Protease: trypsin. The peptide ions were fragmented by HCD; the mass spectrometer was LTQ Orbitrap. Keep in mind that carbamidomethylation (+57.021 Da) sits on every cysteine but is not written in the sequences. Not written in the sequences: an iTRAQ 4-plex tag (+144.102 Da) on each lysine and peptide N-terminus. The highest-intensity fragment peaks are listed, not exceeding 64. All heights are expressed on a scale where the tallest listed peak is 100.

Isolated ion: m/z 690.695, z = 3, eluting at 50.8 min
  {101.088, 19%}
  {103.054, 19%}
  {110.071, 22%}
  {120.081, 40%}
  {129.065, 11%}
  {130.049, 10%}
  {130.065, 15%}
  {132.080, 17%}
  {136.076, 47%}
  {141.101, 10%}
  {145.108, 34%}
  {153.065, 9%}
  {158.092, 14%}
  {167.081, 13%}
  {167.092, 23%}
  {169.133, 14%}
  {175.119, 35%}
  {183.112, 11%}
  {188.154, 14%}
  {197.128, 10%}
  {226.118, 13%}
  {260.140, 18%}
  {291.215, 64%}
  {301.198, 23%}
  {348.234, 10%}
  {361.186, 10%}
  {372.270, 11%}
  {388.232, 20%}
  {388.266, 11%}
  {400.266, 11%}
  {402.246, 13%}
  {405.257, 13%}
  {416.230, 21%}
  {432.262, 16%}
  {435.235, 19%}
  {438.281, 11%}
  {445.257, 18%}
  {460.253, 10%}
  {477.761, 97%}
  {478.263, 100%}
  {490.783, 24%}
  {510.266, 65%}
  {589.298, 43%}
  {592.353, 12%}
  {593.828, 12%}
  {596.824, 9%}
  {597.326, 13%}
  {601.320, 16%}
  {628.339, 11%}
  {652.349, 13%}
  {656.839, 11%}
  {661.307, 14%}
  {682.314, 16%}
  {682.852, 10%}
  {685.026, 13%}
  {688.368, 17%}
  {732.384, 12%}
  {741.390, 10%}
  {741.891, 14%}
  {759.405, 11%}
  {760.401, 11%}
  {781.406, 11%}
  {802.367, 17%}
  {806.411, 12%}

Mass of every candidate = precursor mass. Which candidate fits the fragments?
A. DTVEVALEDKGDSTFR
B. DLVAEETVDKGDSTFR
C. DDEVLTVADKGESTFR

(A)

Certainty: 99%
Assigned peaks: {"y7(2+) iso1": 478.263, "y7(2+)": 477.761, "y4": 510.266, "b4": 589.298, "imm. F": 120.081, "y1": 175.119, "intact tag": 145.108, "b1": 260.140, "b5": 688.368, "y6": 682.314, "a3": 432.262, "y12(2+) iso1": 741.891, "y1-NH3": 158.092, "parent-NH3(3+)": 685.026, "y12-H2O(2+)": 732.384, "b6": 759.405, "y12(2+)": 741.390, "b3": 460.253, "y11-H2O(2+)": 682.852, "b2": 361.186}